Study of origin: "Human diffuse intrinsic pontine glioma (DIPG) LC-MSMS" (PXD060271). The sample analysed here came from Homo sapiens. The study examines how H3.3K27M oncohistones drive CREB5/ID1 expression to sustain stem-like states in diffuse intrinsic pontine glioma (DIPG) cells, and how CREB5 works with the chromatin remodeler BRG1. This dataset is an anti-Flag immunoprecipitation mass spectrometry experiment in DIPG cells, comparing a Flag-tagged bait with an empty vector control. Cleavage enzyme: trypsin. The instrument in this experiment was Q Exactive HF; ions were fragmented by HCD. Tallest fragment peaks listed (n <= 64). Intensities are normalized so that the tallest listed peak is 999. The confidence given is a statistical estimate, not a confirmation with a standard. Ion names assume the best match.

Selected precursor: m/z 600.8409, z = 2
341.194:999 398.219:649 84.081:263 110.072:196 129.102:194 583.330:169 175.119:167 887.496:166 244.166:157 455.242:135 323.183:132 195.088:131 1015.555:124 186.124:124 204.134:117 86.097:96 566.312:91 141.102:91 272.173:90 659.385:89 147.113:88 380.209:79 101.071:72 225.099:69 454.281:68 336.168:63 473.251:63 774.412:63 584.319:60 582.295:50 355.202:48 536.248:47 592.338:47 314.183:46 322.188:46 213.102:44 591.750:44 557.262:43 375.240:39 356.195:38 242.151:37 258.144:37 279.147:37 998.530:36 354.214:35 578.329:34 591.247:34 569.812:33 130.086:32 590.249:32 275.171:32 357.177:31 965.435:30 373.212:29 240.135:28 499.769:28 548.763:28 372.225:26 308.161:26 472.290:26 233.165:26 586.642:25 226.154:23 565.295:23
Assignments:
- 175.119: y1
- 659.385: y5
- 774.412: y6
- 887.496: y7
- 1015.555: y8
- 314.183: b2
- 998.530: y8-NH3
- 499.769: y8-NH3(2+)
- 455.242: b7-H2O(2+)
- 84.081: Imm-K-NH3
- 86.097: Imm-L/I
- 101.071: Imm-Q
Proposed sequence: K(cam)QLDKEQVR - 75% / (cam)-KQLDKEQVR - 15%
From protein: Ribosomal L1 domain-containing protein 1 (RSL1D1, O76021)
Protein's organism: Homo sapiens
Observed mass: 1199.667 Da